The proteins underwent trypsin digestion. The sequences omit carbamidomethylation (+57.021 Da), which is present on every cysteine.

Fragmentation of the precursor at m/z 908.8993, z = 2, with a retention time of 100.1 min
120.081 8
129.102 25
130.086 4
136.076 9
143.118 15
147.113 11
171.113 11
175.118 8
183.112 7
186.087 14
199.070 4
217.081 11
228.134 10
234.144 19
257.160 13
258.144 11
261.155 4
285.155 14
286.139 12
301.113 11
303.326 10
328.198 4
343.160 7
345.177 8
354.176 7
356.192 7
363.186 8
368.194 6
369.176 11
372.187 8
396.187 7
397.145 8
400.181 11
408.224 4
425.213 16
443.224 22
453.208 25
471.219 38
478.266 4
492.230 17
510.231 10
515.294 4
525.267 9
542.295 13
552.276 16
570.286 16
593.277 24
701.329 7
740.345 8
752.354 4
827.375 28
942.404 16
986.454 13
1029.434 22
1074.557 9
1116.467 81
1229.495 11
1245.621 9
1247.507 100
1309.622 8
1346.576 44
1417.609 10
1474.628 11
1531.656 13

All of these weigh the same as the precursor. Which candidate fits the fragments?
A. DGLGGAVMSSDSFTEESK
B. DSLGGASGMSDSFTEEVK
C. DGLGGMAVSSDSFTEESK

Answer: A (DGLGGAVMSSDSFTEESK). b and y ions matched in the spectrum: 21 for A, 1 for B and 17 for C.

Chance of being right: 0.99
Matched peaks:
imm F	120.081
y1-H2O	129.102
y1-NH3	130.086
internal-GL-CO	143.118
y1	147.113
internal-GL	171.113
internal-GGA	186.087
internal-ES-H2O	199.070
internal-ES	217.081
internal-GLG	228.134
y2	234.144
a3	258.144
internal-GLGG	285.155
b3	286.139
b4	343.160
y3-H2O	345.177
y3	363.186
a5	372.187
b5	400.181
a6	443.224
b6-H2O	453.208
b6	471.219
y4	492.230
a7	542.295
b7-H2O	552.276
b7	570.286
y5	593.277
b8	701.329
y6	740.345
y7	827.375
y8	942.404
y9	1029.434
y10	1116.467
y11-H2O	1229.495
y11	1247.507
y12	1346.576
y13	1417.609
y14	1474.628
y15	1531.656